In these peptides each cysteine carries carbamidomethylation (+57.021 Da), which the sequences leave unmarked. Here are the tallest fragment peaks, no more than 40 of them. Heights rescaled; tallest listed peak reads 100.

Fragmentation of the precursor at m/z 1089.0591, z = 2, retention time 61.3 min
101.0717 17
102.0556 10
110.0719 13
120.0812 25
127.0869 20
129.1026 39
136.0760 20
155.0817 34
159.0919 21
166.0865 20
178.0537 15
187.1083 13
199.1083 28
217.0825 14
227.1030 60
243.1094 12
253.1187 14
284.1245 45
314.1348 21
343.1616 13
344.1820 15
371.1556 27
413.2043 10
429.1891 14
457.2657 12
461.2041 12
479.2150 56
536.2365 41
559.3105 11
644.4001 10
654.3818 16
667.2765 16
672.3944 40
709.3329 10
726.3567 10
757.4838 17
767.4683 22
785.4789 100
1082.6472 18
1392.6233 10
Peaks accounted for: 101.0717 imm Q | 102.0556 imm E | 120.0812 imm F | 127.0869 internal GP-CO | 155.0817 internal GP | 159.0919 imm W | 166.0865 y1 | 199.1083 b2-NH3 | 217.0825 internal ES | 227.1030 internal PE | 243.1094 internal NQ | 253.1187 y2 | 284.1245 internal GPE | 314.1348 internal PES | 344.1820 internal LTE | 371.1556 internal GPES | 429.1891 internal WNQ | 457.2657 internal LTEL | 461.2041 y4-H2O | 479.2150 y4 | 536.2365 y5 | 559.3105 b5 | 644.4001 a6 | 654.3818 b6-H2O | 667.2765 y6 | 672.3944 b6 | 726.3567 internal PTVWNQ | 757.4838 a7 | 767.4683 b7-H2O | 785.4789 b7 | 1082.6472 b10 | 1392.6233 y12
Proposed peptide: KSLTELLPTVWNQMGPESF, 99%
Modified residues: none | Chemical formula: C99H153N23O30S | Theoretical neutral mass: 2176.0874 Da | Backbone bonds with an ion: 9 of 18 | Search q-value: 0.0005 | Cleavage: one end was not made by the enzyme

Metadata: Organism: Macrostomum lignano. Sample conditions: strain: DV1; material: tail tissue; extract: deglycosylated. Peptides were generated by digestion with Lys-N. Setup: Q Exactive, HCD.